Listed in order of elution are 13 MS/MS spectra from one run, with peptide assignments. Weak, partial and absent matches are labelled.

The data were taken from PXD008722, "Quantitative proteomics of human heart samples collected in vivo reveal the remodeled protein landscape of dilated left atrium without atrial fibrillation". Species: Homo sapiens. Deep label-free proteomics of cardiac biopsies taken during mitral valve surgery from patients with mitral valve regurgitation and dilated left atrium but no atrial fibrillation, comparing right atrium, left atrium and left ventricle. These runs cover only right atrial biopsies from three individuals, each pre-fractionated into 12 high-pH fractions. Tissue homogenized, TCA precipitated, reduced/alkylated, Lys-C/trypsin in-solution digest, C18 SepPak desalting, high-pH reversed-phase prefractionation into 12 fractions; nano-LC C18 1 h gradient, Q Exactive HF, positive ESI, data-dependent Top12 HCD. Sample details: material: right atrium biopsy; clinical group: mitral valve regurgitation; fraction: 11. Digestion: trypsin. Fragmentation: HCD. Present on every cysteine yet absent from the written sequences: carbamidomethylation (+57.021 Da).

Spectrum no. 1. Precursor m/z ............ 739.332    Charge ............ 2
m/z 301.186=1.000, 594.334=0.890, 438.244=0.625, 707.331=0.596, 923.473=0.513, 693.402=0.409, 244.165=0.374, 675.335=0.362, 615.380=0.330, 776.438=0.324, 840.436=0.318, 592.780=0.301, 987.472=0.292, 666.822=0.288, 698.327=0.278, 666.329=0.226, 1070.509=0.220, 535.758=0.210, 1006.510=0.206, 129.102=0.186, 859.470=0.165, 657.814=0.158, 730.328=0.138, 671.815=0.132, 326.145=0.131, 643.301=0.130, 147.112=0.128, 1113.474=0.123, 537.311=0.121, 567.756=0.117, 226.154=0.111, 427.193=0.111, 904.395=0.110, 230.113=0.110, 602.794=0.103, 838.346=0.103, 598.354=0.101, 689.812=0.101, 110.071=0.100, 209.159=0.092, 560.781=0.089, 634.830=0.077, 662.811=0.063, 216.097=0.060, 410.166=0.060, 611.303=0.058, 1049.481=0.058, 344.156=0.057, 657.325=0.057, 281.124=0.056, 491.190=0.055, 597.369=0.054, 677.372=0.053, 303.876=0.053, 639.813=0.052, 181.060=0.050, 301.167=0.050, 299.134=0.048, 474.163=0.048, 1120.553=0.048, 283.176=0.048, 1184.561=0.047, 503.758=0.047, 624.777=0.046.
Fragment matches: [(147.11, "y1"), (244.17, "y2"), (301.19, "y3"), (438.24, "y4"), (537.31, "y5"), (594.33, "y6"), (693.40, "y7"), (987.47, "y9"), (567.76, "y10++"), (624.78, "y11++"), (230.11, "b3"), (344.16, "b4"), (491.19, "b5"), (129.10, "y1-H2O"), (226.15, "y2-H2O"), (283.18, "y3-H2O"), (1070.51, "y10-CH4SO"), (535.76, "y10-CH4SO++"), (592.78, "y11-CH4SO++"), (326.15, "b4-H2O"), (427.19, "b5-CH4SO"), (474.16, "b5-NH3"), (1113.47, "b11-CH4SO"), (707.33, "parent-CH4SO++"), (730.33, "parent-H2O++"), (110.07, "imm. H")]
Call: AGTNM(+15.99)MM(+31.99)VGVHGPK
Estimated probability: 0.50
Runners-up: AGTNM(+15.99)M(+31.99)MVGVHGPK 0.35

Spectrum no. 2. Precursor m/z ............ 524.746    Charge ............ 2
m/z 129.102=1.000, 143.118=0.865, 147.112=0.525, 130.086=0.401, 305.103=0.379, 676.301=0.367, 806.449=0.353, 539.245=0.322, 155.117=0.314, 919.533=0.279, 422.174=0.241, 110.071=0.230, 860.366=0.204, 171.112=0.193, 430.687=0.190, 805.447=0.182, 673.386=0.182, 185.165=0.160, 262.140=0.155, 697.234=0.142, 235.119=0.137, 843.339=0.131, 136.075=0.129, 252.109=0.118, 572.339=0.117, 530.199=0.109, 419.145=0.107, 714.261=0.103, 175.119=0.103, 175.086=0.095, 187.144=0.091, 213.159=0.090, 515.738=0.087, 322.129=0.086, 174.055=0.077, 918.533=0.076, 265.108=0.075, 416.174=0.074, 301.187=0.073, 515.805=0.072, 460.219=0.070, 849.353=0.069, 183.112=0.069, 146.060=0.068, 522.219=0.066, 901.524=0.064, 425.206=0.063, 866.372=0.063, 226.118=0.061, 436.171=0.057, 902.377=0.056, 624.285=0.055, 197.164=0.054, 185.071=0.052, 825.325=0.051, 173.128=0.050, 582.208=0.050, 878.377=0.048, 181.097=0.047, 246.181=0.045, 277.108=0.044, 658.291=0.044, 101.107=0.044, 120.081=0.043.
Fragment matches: [(147.11, "y1"), (262.14, "y2"), (425.21, "y3"), (539.25, "y4"), (676.30, "y5"), (878.38, "y6"), (171.11, "b2"), (624.29, "b5"), (902.38, "b7"), (129.10, "y1-H2O"), (130.09, "y1-NH3"), (522.22, "y4-NH3"), (658.29, "y5-H2O"), (860.37, "y6-H2O"), (430.69, "y6-H2O++"), (143.12, "a2"), (515.74, "parent-H2O++"), (252.11, "HN internal"), (530.20, "HNYD internal"), (101.11, "imm. K"), (110.07, "imm. H"), (136.08, "imm. Y")]
Call: GIW(+15.99)HNYDK
Estimated probability: 0.75

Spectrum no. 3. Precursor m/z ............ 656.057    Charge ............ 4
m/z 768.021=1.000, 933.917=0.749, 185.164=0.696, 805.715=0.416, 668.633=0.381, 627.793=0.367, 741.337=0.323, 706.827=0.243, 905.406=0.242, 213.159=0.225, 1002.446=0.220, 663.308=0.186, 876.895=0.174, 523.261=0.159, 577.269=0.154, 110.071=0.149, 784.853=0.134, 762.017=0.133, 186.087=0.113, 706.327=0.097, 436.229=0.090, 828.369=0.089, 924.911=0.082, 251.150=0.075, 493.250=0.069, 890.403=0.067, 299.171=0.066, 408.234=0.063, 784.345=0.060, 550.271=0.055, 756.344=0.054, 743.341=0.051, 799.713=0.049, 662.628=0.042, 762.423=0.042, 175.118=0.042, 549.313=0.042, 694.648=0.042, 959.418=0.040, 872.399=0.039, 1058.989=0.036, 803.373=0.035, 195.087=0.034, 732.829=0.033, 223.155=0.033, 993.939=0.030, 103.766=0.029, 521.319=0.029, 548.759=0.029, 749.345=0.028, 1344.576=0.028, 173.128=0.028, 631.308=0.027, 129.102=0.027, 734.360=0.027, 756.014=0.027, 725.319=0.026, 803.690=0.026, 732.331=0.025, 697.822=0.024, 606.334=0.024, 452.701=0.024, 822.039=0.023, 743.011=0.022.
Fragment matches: [(175.12, "y1"), (523.26, "y4"), (725.32, "y6"), (548.76, "y9++"), (577.27, "y10++"), (627.79, "y11++"), (663.31, "y12++"), (706.83, "y13++"), (803.69, "y23+++"), (213.16, "b2"), (762.42, "b8"), (743.01, "b22+++"), (697.82, "y13-H2O++"), (185.16, "a2"), (299.17, "LGQ internal"), (436.23, "GQLH internal"), (110.07, "imm. H"), (743.34, "b22+++ M+1")]
Call: VLGQLHGGP(+15.99)SSCSATGTNRSDQYGR
Estimated probability: 0.35

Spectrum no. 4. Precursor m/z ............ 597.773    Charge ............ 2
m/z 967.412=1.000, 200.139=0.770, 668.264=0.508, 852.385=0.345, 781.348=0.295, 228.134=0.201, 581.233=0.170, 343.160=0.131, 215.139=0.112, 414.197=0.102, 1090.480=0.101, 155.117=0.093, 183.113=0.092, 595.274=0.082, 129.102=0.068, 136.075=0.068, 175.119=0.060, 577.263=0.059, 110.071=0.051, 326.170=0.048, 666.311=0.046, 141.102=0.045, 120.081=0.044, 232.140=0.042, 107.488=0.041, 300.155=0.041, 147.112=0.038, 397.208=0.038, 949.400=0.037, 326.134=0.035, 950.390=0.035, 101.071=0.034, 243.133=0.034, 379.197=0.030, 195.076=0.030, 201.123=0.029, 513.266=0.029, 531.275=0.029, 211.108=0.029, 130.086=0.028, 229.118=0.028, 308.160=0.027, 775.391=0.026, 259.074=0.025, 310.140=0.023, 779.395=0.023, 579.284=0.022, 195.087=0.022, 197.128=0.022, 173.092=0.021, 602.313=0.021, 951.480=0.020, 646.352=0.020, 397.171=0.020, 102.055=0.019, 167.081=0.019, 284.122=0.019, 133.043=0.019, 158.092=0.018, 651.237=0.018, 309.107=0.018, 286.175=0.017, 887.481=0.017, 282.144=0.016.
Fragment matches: [(175.12, "y1"), (232.14, "y2"), (581.23, "y5"), (668.26, "y6"), (781.35, "y7"), (852.39, "y8"), (967.41, "y9"), (228.13, "b2"), (343.16, "b3"), (414.20, "b4"), (158.09, "y1-NH3"), (651.24, "y6-NH3"), (949.40, "y9-H2O"), (950.39, "y9-NH3"), (211.11, "b2-NH3"), (326.13, "b3-NH3"), (397.17, "b4-NH3"), (200.14, "a2"), (183.11, "LS-H2O internal"), (201.12, "LS internal"), (229.12, "ID internal"), (300.16, "IDA internal"), (102.06, "imm. E")]
Call: NIDALSGM(+31.99)EGR
Estimated probability: 0.85

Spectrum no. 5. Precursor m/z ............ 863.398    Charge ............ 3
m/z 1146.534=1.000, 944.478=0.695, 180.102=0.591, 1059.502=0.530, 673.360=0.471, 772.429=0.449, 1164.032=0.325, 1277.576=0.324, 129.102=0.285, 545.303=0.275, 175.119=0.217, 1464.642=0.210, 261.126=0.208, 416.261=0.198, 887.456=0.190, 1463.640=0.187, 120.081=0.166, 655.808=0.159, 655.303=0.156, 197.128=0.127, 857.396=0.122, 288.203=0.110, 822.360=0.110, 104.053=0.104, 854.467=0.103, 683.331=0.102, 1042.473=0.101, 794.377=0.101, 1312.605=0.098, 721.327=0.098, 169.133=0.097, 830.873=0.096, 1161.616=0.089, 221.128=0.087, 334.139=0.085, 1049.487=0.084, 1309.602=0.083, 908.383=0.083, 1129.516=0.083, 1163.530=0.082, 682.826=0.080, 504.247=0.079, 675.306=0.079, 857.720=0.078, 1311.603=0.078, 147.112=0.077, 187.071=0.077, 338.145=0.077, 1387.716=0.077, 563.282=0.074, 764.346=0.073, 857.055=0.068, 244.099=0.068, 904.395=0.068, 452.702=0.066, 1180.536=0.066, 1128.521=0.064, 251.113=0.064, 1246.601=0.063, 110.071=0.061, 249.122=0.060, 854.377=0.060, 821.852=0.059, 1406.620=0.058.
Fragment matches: [(175.12, "y1"), (288.20, "y2"), (416.26, "y3"), (545.30, "y4"), (673.36, "y5"), (772.43, "y6"), (887.46, "y7"), (944.48, "y8"), (1059.50, "y9"), (1146.53, "y10"), (1277.58, "y11"), (1406.62, "y12"), (1463.64, "y13"), (1163.53, "y20++"), (261.13, "b2"), (504.25, "b4"), (1309.60, "b11"), (655.30, "b11++"), (764.35, "b13++"), (821.85, "b14++"), (1042.47, "y9-NH3"), (1128.52, "y10-H2O"), (1129.52, "y10-NH3"), (197.13, "b2-CH4SO"), (857.06, "parent-NH3+++"), (187.07, "GE internal"), (221.13, "TF-CO internal"), (249.12, "TF internal"), (334.14, "FGE internal"), (104.05, "imm. M"), (120.08, "imm. F"), (655.81, "b11++ M+1"), (822.36, "b14++ M+1"), (857.40, "parent-NH3+++ M+1"), (1164.03, "y20++ M+1"), (1464.64, "y13 M+1")]
Call: LM(+15.99)KDNKETFGEMSDGDVQEQLR as its M+2 isotope
Estimated probability: 0.99

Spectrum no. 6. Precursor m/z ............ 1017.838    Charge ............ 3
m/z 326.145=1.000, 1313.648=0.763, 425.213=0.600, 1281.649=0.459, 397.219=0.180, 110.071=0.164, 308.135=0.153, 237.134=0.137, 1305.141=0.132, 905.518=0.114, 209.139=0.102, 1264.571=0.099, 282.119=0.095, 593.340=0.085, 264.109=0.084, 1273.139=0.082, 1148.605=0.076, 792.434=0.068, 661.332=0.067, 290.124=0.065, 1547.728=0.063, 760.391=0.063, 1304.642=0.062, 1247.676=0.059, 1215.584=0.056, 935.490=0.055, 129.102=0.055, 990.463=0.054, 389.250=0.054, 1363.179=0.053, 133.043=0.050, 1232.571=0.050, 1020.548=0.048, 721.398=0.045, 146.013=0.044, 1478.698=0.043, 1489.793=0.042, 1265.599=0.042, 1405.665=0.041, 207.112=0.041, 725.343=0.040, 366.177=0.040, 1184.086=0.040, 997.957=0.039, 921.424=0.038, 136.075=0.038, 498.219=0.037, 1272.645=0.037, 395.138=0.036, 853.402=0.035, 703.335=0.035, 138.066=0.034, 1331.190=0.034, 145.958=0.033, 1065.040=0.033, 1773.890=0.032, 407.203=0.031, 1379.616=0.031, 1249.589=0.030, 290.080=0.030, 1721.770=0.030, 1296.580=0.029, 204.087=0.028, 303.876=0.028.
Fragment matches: [(389.25, "y3"), (593.34, "y5"), (721.40, "y6"), (792.43, "y7"), (905.52, "y8"), (1020.55, "y9"), (1148.61, "y10"), (1247.68, "y11"), (1489.79, "y13"), (1773.89, "y15"), (1065.04, "y18++"), (1215.58, "y21++"), (1313.65, "y23++"), (1363.18, "y24++"), (326.15, "b3"), (425.21, "b4"), (129.10, "y1-H2O"), (1281.65, "y23-CH4SO++"), (1304.64, "y23-H2O++"), (1305.14, "y23-NH3++"), (1331.19, "y24-CH4SO++"), (308.14, "b3-H2O"), (407.20, "b4-H2O"), (1249.59, "b23-NH3++"), (397.22, "a4"), (209.14, "HV-CO internal"), (237.13, "HV internal"), (498.22, "PVGED internal"), (110.07, "imm. H")]
Call: STHVPVGEDQVQHM(+15.99)ELVQDLAQGFNKK as its M+1 isotope
Estimated probability: 0.98

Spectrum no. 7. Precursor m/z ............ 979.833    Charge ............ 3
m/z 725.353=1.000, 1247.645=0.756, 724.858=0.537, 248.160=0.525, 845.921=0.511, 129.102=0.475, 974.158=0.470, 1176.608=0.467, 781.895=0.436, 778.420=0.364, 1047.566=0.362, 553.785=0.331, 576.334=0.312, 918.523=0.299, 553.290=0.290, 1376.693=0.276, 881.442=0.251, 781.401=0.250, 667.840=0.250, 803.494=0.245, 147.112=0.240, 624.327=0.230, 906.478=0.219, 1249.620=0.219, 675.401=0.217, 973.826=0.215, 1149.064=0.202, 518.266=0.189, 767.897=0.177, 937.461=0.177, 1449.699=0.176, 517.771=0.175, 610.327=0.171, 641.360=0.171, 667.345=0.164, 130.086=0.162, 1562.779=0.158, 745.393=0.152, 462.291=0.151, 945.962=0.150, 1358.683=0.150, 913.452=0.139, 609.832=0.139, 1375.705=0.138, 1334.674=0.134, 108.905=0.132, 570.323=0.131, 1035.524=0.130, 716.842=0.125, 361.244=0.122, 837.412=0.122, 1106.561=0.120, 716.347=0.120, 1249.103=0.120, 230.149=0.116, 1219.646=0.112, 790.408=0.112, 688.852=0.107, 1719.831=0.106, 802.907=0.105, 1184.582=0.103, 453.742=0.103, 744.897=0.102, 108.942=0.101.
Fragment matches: [(147.11, "y1"), (248.16, "y2"), (361.24, "y3"), (462.29, "y4"), (576.33, "y5"), (675.40, "y6"), (803.49, "y7"), (918.52, "y8"), (1047.57, "y9"), (1176.61, "y10"), (1247.65, "y11"), (624.33, "y11++"), (1375.71, "y12"), (744.90, "y13++"), (1149.06, "y20++"), (1184.58, "y21++"), (1249.10, "y22++"), (913.45, "y24+++"), (570.32, "b5"), (641.36, "b6"), (778.42, "b7"), (906.48, "b8"), (453.74, "b8++"), (1035.52, "b9"), (518.27, "b9++"), (1106.56, "b10"), (553.79, "b10++"), (1219.65, "b11"), (610.33, "b11++"), (1334.67, "b12"), (667.84, "b12++"), (1449.70, "b13"), (725.35, "b13++"), (1562.78, "b14"), (781.90, "b14++"), (845.92, "b15++"), (881.44, "b16++"), (945.96, "b17++"), (129.10, "y1-H2O"), (130.09, "y1-NH3"), (230.15, "y2-H2O"), (1358.68, "y12-NH3"), (716.35, "b13-H2O++"), (716.84, "b13-NH3++"), (837.41, "b15-NH3++"), (973.83, "parent-H2O+++"), (974.16, "parent-NH3+++"), (745.39, "y13++ M+1")]
Call: KALQEAHQQ(+0.98)ALDDLQAEEDKVNTLTK
Estimated probability: 0.98

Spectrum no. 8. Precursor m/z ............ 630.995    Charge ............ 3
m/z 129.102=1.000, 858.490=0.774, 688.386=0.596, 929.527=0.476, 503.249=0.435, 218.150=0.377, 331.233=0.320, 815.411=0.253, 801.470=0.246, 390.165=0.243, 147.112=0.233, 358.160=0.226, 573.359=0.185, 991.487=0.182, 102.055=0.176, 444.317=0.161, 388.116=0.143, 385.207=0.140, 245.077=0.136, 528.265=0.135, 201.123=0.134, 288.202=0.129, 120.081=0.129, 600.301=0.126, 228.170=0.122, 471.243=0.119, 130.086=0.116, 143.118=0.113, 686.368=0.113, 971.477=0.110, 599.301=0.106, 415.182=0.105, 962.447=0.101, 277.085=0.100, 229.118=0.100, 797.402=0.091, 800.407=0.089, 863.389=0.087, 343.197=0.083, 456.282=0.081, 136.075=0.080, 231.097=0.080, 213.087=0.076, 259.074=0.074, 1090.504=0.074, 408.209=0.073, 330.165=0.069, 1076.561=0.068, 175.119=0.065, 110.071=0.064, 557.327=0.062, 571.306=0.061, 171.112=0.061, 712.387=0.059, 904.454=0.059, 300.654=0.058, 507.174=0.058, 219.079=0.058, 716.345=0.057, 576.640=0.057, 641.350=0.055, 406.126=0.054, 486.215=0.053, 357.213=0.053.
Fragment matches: [(147.11, "y1"), (218.15, "y2"), (331.23, "y3"), (444.32, "y4"), (573.36, "y5"), (688.39, "y6"), (801.47, "y7"), (858.49, "y8"), (929.53, "y9"), (1076.56, "y10"), (228.17, "b2"), (343.20, "b3"), (456.28, "b4"), (557.33, "b5"), (686.37, "b6"), (815.41, "b7"), (408.21, "b7++"), (962.45, "b8"), (1090.50, "b10"), (129.10, "y1-H2O"), (130.09, "y1-NH3"), (201.12, "y2-NH3"), (797.40, "b7-H2O"), (143.12, "GL-CO internal"), (171.11, "GL internal"), (213.09, "TE-H2O internal"), (219.08, "M(+15.99)A internal"), (229.12, "N(+0.98)L internal"), (231.10, "TE internal"), (245.08, "DE internal"), (259.07, "EM(+15.99)-H2O internal"), (277.09, "EM(+15.99) internal"), (330.17, "N(+0.98)LT internal"), (357.21, "KN(+0.98)L internal"), (358.16, "LDE internal"), (388.12, "EEM(+15.99)-H2O internal"), (406.13, "EEM(+15.99) internal"), (415.18, "GLDE internal"), (471.24, "LDEI internal"), (507.17, "TEEM(+15.99) internal"), (102.06, "imm. E")]
Call: VKN(+0.98)LTEEM(+15.99)AGLDEIIAK
Estimated probability: 0.99

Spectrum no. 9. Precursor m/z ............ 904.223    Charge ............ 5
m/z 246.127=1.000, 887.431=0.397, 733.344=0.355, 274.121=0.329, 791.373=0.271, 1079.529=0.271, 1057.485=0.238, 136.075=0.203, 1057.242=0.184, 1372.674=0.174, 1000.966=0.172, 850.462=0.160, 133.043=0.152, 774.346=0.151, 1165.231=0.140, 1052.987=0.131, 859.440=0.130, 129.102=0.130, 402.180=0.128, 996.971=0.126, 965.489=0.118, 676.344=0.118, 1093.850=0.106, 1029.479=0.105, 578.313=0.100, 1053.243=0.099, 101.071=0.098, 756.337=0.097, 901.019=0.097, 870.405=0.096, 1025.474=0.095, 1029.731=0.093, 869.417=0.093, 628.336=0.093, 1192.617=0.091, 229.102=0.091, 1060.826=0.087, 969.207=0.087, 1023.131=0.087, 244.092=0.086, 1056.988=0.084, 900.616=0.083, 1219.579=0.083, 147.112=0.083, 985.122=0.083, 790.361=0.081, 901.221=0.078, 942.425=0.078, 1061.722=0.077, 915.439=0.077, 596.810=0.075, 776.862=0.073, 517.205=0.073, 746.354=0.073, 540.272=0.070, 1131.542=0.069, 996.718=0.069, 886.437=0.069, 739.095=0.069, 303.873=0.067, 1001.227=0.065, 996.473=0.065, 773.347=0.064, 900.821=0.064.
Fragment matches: [(147.11, "y1"), (578.31, "y6"), (850.46, "y9"), (965.49, "y10"), (1079.53, "y11"), (540.27, "y11++"), (1192.62, "y12"), (596.81, "y12++"), (776.86, "y15++"), (1000.97, "y19++"), (1023.13, "y28+++"), (1060.83, "y29+++"), (1093.85, "y30+++"), (1131.54, "y31+++"), (1165.23, "y32+++"), (1219.58, "y33+++"), (274.12, "b2"), (402.18, "b3"), (517.21, "b4"), (129.10, "y1-H2O"), (133.04, "a1"), (246.13, "a2"), (900.62, "parent-NH3^5"), (244.09, "QD internal"), (101.07, "imm. Q"), (136.08, "imm. Y"), (900.82, "parent-NH3^5 M+1"), (901.02, "parent-NH3^5 M+2"), (901.22, "parent-NH3^5 M+3")]
Call: CLQDQNTYTLVIDKVNTEDHQGEYVCEALNDSGKTATSAK as its M+1 isotope
Estimated probability: 0.85

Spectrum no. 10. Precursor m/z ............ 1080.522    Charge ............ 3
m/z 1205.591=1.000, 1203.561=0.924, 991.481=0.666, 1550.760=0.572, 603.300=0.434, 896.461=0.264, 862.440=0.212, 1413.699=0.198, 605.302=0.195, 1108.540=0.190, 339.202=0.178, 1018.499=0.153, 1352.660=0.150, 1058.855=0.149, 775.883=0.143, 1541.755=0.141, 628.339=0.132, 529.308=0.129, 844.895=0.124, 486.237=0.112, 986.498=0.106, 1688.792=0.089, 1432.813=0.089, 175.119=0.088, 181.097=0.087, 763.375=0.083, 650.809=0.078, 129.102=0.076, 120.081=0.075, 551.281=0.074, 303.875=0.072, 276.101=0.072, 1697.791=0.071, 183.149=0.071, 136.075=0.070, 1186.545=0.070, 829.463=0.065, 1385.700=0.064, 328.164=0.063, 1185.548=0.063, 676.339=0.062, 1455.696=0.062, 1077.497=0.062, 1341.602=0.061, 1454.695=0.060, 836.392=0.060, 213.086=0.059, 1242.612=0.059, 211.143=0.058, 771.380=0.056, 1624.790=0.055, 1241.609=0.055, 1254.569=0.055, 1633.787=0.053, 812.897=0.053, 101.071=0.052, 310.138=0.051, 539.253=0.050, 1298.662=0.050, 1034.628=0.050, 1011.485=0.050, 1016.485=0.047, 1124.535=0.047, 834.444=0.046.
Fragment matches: [(529.31, "y4"), (896.46, "y7"), (1011.49, "y8"), (1108.54, "y9"), (1205.59, "y10"), (603.30, "y10++"), (1352.66, "y11"), (1550.76, "y13"), (775.88, "y13++"), (1697.79, "y14"), (1018.50, "y17++"), (1124.54, "y19++"), (605.30, "b5"), (676.34, "b6"), (763.38, "b7"), (862.44, "b8"), (991.48, "b9"), (1203.56, "b11"), (650.81, "b12++"), (1413.70, "b13"), (1541.76, "b14"), (771.38, "b14++"), (1688.79, "b15"), (844.90, "b15++"), (129.10, "y1-H2O"), (1633.79, "y14-CH4SO"), (986.50, "y17-CH4SO++"), (1185.55, "b11-H2O"), (1624.79, "b15-CH4SO"), (836.39, "b15-NH3++"), (834.44, "a8"), (1385.70, "a13"), (1058.86, "parent-CH4SO+++"), (183.15, "PL-CO internal"), (211.14, "PL internal"), (213.09, "PD internal"), (276.10, "QM(+15.99) internal"), (310.14, "PDP internal"), (339.20, "PLQ internal"), (486.24, "PLQM(+15.99) internal"), (551.28, "PDPLQ internal"), (101.07, "imm. Q"), (120.08, "imm. F"), (136.08, "imm. Y"), (1186.55, "b11-H2O M+1")]
Call: RYLGDASVEPDPLQM(+15.99)PTFPPDYGFPERK as its M+1 isotope
Estimated probability: 0.99

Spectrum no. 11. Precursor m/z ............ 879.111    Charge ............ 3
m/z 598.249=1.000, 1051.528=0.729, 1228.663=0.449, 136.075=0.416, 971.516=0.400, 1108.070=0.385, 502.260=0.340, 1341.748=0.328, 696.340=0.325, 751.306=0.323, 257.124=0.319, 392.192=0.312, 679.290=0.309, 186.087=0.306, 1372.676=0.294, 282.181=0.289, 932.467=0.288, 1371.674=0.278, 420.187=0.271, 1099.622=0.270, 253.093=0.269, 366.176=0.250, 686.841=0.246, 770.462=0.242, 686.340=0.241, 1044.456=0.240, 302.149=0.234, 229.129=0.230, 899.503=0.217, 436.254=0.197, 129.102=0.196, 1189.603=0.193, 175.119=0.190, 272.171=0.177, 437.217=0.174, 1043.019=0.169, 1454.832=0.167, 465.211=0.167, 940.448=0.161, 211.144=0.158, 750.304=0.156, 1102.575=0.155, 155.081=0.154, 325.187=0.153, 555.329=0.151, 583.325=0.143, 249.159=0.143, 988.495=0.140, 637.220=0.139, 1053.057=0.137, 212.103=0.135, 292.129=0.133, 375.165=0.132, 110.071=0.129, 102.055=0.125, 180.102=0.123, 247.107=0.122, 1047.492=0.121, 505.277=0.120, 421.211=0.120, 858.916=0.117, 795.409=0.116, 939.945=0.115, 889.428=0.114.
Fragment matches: [(175.12, "y1"), (272.17, "y2"), (770.46, "y7"), (899.50, "y8"), (1099.62, "y10"), (1228.66, "y11"), (1341.75, "y12"), (1454.83, "y13"), (971.52, "y18++"), (1051.53, "y19++"), (1108.07, "y20++"), (1189.60, "y21++"), (186.09, "b3"), (257.12, "b4"), (420.19, "b5"), (1043.02, "y19-NH3++"), (229.13, "a4"), (392.19, "a5"), (292.13, "GAY internal"), (102.06, "imm. E"), (136.08, "imm. Y")]
Call: GAGAYICGEETALIESIEGKQGKPR as its M+1 isotope
Estimated probability: 0.99

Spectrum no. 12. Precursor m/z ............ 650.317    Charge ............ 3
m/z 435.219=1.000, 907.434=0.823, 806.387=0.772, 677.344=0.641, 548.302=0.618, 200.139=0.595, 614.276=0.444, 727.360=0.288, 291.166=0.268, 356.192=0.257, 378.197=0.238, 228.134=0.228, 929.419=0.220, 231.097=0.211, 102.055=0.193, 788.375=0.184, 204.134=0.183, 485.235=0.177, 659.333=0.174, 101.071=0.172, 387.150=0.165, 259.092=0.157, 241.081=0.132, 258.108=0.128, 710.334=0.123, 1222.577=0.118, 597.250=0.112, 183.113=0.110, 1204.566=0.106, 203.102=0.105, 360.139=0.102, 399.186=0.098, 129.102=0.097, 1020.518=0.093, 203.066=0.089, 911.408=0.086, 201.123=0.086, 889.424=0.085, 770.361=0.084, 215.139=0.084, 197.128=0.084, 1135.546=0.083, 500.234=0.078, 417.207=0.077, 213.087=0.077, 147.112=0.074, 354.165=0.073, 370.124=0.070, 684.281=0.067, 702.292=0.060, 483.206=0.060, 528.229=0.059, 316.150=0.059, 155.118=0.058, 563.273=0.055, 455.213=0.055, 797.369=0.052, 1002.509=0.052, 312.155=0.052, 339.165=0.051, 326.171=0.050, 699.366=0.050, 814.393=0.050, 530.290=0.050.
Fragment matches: [(147.11, "y1"), (204.13, "y2"), (291.17, "y3"), (378.20, "y4"), (435.22, "y5"), (548.30, "y6"), (677.34, "y7"), (806.39, "y8"), (907.43, "y9"), (1020.52, "y10"), (1135.55, "y11"), (1222.58, "y12"), (797.37, "y15++"), (228.13, "b2"), (356.19, "b3"), (485.24, "b4"), (614.28, "b5"), (727.36, "b6"), (814.39, "b7"), (929.42, "b8"), (129.10, "y1-H2O"), (417.21, "y5-H2O"), (530.29, "y6-H2O"), (659.33, "y7-H2O"), (788.38, "y8-H2O"), (889.42, "y9-H2O"), (1002.51, "y10-H2O"), (1204.57, "y12-H2O"), (339.17, "b3-NH3"), (597.25, "b5-NH3"), (710.33, "b6-NH3"), (911.41, "b8-H2O"), (200.14, "a2"), (699.37, "a6"), (183.11, "IS-H2O internal"), (197.13, "LT-H2O internal"), (201.12, "IS internal"), (203.07, "SD internal"), (203.10, "TE-CO internal"), (213.09, "TE-H2O internal"), (215.14, "LT internal"), (231.10, "TE internal"), (241.08, "EE-H2O internal"), (258.11, "QE internal"), (259.09, "EE internal"), (316.15, "ISD internal"), (360.14, "TEQ(+0.98) internal"), (387.15, "QEE internal"), (500.23, "LQEE internal"), (101.07, "imm. Q"), (102.06, "imm. E")]
Call: NLQEEISDLTEQ(+0.98)LGSSGK
Estimated probability: 0.99

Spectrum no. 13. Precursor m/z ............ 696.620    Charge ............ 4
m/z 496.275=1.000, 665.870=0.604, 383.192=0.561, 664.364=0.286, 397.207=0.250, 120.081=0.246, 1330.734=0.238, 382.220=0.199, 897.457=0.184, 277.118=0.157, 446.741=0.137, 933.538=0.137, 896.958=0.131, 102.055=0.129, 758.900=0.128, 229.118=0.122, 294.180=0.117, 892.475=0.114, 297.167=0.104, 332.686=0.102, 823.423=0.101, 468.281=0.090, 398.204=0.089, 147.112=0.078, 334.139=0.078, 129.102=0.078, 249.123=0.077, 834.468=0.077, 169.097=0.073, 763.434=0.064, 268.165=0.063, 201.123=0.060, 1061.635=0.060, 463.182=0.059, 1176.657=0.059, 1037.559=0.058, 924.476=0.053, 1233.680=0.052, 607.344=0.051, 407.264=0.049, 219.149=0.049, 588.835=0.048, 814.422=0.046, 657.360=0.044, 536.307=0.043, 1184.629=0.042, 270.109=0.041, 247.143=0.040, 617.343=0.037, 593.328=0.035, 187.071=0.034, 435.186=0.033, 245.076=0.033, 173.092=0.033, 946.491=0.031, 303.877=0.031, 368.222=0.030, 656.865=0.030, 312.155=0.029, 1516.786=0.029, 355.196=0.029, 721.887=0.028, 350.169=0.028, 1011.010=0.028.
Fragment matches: no ion series assigned
Call: no confident match